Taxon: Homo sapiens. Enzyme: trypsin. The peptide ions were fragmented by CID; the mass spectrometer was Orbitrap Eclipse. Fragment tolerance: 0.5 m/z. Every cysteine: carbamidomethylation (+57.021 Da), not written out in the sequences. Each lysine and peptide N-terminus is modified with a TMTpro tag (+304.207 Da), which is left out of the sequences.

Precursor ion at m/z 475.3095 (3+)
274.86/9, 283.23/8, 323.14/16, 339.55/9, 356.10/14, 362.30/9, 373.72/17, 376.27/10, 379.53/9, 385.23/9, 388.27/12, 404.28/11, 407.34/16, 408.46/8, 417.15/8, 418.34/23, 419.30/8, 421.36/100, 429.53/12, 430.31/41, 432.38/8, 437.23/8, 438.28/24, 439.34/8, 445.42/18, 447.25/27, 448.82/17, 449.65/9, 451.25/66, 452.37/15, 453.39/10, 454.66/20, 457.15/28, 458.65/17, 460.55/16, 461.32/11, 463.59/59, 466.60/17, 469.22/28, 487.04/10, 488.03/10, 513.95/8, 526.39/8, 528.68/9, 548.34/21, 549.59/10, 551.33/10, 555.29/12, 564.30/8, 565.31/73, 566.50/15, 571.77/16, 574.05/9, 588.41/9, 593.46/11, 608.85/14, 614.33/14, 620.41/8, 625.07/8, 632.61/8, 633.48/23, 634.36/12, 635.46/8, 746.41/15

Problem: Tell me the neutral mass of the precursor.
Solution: 1422.907 Da, obtained as 3 × (m/z − 1.00728).

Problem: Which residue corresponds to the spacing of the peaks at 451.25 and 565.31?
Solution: The spacing comes out at 114.06. That corresponds to asparagine (N), residue mass 114.04.

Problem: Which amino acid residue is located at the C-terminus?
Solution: Lysine (K)

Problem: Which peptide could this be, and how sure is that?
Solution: GILGTLNK
Certainty: high, 95%

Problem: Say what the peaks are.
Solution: 323.14 (b(4)++), 362.30 (b(1)+), 373.72 (b(5)++), 421.36 (b(6)-H2O++), 430.31 (b(6)++), 447.25 (a(2)+), 451.25 (y(1)+), 452.37 (y(1)+ 13C), 565.31 (y(2)+), 566.50 (y(2)+ 13C), 588.41 (b(3)+), 746.41 (b(5)+)